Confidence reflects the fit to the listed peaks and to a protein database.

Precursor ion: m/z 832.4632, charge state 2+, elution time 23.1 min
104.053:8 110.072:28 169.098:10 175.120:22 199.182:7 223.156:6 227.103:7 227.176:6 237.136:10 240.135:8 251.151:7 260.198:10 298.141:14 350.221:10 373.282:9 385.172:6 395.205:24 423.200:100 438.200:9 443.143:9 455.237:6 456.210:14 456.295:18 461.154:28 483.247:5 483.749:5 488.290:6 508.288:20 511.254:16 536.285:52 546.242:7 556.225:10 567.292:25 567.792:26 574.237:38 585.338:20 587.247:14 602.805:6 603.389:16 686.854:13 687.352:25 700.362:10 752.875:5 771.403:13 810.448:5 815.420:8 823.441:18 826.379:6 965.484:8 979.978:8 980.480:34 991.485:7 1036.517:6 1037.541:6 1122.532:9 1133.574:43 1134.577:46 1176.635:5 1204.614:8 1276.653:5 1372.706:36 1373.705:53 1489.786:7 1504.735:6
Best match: IITYGLTREEAIER (0.60)
Precursor neutral mass: 1662.912 Da
Peak labels:
mz,ion
175.120,y1
199.182,a2
227.176,b2
488.290,y4
823.441,precursor-H2O^2+
1176.635,b10
1489.786,b13
Further peaks fit a co-eluting peptide: ADVHIPEASAMPAAPAGHADEPAIR (3+, m/z 832.08): b4 423.200, y4 456.295, b5 536.285, y5 585.338, y6 700.362, y7 771.403, y9 965.484, b10 991.485, y10 1036.517, b11 1122.532, y11 1133.574, y12 1204.614, y14 1372.706

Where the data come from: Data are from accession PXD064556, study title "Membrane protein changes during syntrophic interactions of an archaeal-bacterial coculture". The study covers Nitratidesulfovibrio vulgaris str. Hildenborough and Methanococcus maripaludis S2. The sample: material: whole cells; medium: CCMA medium, anaerobic, 37 °C; time: stationary phase. The digesting enzyme was trypsin. Instrument and fragmentation method: Orbitrap Exploris 480, HCD.